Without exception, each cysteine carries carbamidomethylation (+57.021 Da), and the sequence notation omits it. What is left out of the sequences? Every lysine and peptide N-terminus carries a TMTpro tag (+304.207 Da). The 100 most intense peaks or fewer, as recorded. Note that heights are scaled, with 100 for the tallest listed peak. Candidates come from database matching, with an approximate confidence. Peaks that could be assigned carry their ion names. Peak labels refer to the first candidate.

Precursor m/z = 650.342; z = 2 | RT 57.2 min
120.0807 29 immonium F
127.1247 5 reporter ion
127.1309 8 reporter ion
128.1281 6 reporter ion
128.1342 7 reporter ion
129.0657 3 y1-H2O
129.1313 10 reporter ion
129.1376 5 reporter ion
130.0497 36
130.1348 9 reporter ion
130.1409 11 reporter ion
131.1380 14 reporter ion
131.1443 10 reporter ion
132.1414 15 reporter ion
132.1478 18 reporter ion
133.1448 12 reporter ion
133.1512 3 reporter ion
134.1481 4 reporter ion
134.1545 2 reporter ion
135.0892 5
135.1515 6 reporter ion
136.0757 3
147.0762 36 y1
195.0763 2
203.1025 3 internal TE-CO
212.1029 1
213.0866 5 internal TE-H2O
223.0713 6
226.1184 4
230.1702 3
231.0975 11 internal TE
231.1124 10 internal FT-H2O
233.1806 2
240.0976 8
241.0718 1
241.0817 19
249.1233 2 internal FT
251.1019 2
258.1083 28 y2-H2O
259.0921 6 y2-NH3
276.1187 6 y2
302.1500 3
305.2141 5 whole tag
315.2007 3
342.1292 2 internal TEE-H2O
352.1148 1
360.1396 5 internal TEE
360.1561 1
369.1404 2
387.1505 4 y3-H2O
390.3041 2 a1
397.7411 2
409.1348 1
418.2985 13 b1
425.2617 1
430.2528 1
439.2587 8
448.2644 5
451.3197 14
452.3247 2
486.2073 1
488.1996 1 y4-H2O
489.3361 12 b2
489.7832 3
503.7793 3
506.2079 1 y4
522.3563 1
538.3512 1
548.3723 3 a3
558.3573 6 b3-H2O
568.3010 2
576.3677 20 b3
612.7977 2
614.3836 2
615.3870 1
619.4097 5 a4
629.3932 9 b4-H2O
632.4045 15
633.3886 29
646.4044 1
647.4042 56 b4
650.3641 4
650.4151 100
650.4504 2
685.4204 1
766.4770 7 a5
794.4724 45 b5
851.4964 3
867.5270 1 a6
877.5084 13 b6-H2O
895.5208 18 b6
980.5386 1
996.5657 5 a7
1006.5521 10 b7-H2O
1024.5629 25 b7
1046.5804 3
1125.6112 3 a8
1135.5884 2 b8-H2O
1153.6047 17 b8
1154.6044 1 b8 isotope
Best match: LASAFTEEQ
Confidence: 0.99
Modifications: only the fixed ones
Share of listed intensity explained: 65%
Taxon: Mus musculus
Precursor neutral mass: 1298.669 Da
Cleavage: one end was not made by the enzyme

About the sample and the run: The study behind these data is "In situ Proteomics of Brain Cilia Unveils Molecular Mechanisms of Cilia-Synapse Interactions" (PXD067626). Taxonomy: Mus musculus. Sample details: extract: streptavidin-enriched biotinylated proteins; fraction: fraction 3. Enzyme: trypsin. Precursor fragmentation: HCD.